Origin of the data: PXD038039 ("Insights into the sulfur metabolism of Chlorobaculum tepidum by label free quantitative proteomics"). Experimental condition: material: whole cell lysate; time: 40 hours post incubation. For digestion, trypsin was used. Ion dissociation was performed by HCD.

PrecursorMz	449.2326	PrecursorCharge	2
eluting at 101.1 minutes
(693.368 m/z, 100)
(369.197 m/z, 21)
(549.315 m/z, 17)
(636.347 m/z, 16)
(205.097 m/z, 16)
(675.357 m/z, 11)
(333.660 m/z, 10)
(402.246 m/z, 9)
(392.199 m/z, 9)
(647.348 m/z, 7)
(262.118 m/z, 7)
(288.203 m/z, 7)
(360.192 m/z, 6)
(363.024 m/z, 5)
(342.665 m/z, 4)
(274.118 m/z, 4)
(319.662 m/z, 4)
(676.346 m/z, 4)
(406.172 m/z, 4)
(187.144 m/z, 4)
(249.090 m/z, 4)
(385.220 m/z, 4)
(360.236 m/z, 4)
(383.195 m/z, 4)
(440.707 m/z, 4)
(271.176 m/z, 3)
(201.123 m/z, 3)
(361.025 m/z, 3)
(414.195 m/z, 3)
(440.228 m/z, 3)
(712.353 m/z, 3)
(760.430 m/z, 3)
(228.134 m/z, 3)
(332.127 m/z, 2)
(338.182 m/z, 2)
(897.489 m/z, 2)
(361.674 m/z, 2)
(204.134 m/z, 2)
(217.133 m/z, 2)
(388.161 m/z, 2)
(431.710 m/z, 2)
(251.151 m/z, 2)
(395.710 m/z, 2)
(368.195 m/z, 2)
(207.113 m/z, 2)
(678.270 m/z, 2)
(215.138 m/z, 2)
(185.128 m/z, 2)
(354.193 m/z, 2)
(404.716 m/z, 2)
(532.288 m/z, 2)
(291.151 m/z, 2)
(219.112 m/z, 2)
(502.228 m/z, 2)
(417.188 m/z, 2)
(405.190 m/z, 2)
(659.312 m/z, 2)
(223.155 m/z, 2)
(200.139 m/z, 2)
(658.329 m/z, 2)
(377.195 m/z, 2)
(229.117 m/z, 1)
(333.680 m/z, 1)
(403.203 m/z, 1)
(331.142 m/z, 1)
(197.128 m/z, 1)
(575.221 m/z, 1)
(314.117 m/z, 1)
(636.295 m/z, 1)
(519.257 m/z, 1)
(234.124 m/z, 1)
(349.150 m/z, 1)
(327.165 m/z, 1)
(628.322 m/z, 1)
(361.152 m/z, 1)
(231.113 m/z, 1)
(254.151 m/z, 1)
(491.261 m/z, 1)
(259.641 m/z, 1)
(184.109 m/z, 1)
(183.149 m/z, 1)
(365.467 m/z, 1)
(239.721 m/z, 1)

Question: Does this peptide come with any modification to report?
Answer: No, none.

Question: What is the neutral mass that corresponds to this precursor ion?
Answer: From (m/z − 1.00728) × 2 we get 896.451 Da.

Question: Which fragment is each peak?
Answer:
200.14  int NI-28
205.10  b2
228.13  int NI
234.12  a3
262.12  b3
271.18  y2-17
288.20  y2
331.14  b4-18
338.18  y6-18^2+
349.15  b4
385.22  y3-17
402.25  y3
406.17  int GSFN
440.23  parent-18^2+
532.29  y4-17
549.32  y4
636.35  y5
675.36  y6-18
676.35  y6-17
693.37  y6

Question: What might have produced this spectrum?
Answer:
* GFGSFNIR (99%)